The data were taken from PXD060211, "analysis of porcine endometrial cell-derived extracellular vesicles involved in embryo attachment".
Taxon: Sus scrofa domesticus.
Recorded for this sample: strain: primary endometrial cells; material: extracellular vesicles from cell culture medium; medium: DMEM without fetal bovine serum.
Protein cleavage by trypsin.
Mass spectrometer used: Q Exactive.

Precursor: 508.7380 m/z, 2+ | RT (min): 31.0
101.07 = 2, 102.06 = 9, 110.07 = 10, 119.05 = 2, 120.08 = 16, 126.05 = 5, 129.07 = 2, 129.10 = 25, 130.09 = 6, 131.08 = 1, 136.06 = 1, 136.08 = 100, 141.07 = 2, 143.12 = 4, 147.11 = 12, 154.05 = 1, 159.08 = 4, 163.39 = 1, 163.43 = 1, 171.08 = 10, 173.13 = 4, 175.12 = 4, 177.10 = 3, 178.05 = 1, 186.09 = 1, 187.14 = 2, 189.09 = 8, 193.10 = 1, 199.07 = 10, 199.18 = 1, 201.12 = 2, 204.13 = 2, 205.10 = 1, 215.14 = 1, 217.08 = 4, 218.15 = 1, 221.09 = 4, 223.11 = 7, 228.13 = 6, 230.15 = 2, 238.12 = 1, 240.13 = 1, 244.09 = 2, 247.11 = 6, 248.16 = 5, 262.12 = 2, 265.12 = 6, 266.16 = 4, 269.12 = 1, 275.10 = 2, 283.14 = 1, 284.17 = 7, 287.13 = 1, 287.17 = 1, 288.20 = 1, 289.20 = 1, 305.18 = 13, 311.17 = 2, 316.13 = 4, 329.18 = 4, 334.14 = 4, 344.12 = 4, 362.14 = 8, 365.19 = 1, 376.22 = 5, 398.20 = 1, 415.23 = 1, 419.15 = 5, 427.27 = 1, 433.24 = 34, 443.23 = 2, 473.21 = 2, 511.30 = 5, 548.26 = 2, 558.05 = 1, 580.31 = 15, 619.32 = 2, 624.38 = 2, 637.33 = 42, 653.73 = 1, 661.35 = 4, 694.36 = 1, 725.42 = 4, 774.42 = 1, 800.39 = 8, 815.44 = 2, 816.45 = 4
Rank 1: ESYGFGAGTK
Match confidence: very high
Next best: none in contention
Elemental formula: C45H65N11O16; Matched intensity: 70%; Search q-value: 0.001; Source protein: Ig-like domain-containing protein (A0A4X1W4H6); Position in protein: 117-126; Organism: Sus scrofa; Neutral mass: 1015.461 Da; Order not fixed by the main ion series: E1-S2
Peak assignments: int. GA-CO = 101.07 | a1 = 102.06 | Imm-F = 120.08 | int. GA = 129.07 | y1-H2O = 129.10 | y1-NH3 = 130.09 | int. GT-CO = 131.08 | Imm-Y = 136.08 | int. GT-H2O = 141.07 | y1 = 147.11 | int. GT = 159.08 | int. GF-CO = 177.10 | int. GAG = 186.09 | a2 = 189.09 | int. YG-CO = 193.10 | b2-H2O = 199.07 | int. GF = 205.10 | b2 = 217.08 | int. YG = 221.09 | y2-H2O = 230.15 | y2 = 248.16 | int. GFG = 262.12 | int. GAGT = 287.13 | y3-H2O = 287.17 | y3 = 305.18 | b3-H2O = 362.14 | y4 = 376.22 | y5-H2O = 415.23 | b4-H2O = 419.15 | y5 = 433.24 | y6 = 580.31 | y7-H2O = 619.32 | y7 = 637.33 | y8 = 800.39